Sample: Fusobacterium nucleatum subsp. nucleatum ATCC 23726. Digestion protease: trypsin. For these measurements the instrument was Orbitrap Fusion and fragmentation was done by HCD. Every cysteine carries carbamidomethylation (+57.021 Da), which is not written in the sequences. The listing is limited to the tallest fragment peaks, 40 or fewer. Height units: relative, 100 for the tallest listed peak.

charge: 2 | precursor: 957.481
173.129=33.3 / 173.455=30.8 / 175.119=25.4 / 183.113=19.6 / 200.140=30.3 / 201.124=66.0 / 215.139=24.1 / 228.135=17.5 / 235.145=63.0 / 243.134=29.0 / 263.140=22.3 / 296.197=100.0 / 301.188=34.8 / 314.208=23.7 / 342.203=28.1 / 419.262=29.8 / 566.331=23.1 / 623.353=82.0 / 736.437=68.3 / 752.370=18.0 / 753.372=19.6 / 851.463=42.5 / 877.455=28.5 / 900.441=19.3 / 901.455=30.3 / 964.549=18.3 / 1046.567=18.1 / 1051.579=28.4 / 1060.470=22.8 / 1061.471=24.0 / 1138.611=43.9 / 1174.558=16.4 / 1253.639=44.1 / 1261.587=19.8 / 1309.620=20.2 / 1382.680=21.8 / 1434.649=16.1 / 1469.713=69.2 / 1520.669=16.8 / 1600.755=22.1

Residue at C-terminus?
Lysine, written K.

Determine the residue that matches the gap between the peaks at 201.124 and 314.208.
Between the peaks lies a gap of 113.084, matching leucine or isoleucine (L/I), for which the residue mass is 113.084.

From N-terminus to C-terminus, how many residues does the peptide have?
A total of 18 residues.

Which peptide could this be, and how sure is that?
ISLMSEDSSLDIGFGSKK - very high, 99%

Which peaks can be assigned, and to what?
173.129 a2, 183.113 b2-H2O, 201.124 b2, 296.197 b3-H2O, 314.208 b3, 342.203 int(LDI), 419.262 y4, 566.331 y5, 623.353 y6, 736.437 y7, 851.463 y8, 964.549 y9, 1051.579 y10, 1138.611 y11, 1253.639 y12, 1382.680 y13, 1469.713 y14, 1600.755 y15

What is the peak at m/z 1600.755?
m/z 1600.755, ion y15, the last 15 residues (MSEDSSLDIGFGSKK), charge 1+.